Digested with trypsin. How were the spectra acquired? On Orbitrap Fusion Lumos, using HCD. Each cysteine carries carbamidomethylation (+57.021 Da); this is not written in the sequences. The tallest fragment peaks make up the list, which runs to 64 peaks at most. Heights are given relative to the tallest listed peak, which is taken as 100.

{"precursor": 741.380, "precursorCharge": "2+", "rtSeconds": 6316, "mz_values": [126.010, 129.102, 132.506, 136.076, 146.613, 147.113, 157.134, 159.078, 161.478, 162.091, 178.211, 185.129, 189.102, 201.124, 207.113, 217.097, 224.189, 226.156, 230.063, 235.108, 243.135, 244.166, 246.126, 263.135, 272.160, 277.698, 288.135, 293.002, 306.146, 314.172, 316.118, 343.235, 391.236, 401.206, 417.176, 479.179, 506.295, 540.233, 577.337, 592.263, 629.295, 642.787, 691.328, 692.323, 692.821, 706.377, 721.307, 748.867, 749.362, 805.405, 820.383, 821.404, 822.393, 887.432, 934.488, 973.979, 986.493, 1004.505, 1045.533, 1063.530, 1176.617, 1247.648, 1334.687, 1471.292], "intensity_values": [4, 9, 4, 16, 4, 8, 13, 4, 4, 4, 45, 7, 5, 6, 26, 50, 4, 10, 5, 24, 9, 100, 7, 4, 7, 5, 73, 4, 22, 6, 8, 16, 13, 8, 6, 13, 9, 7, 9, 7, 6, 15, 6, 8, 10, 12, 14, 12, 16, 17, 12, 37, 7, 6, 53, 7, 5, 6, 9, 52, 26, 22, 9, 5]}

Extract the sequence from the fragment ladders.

Neutral mass 1480.745 Da (precursor m/z 741.380, 2+).

With water plus a proton (19.018) as the starting point, the y ladder from the C-terminus reads:
y1 147.113: +128.095 = K
y2 244.166: +97.053 = P
y3 343.235: +99.069 = V
y4 506.295: +163.060 = Y
y5 577.337: +71.042 = A
y6 706.377: +129.040 = E
y7 821.404: +115.027 = D
y8 934.488: +113.084 = L/I
y9 1063.530: +129.042 = E
y10 1176.617: +113.087 = L/I
y11 1247.648: +71.031 = A
y12 1334.687: +87.039 = S
MH+ minus the last y ion: 147.07 = F

Series: b; read from: N-terminus; start: a proton (1.007):
b2 235.108: +234.101 = a gap (could be A + Y, or F + S, or H + P, in either order)
b3 306.146: +71.038 = A

The peptide that matches is FSALELDEAYVPK, with a calculated mass of 1480.745 Da. Telling L from I takes more than these masses.

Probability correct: 99%
Peaks accounted for:
- y1-H2O, 129.102
- imm Y, 136.076
- y1, 147.113
- internal AL-CO, 157.134
- internal SA, 159.078
- internal AL, 185.129
- a2, 207.113
- b2-H2O, 217.097
- y2-H2O, 226.156
- b2, 235.108
- internal LE, 243.135
- y2, 244.166
- internal SAL, 272.160
- b3-H2O, 288.135
- b3, 306.146
- internal ALE, 314.172
- y3, 343.235
- internal SALE, 401.206
- internal DEAY, 479.179
- y4, 506.295
- y5, 577.337
- y6, 706.377
- y7, 821.404
- y8, 934.488
- y9, 1063.530
- y10, 1176.617
- y11, 1247.648
- y12, 1334.687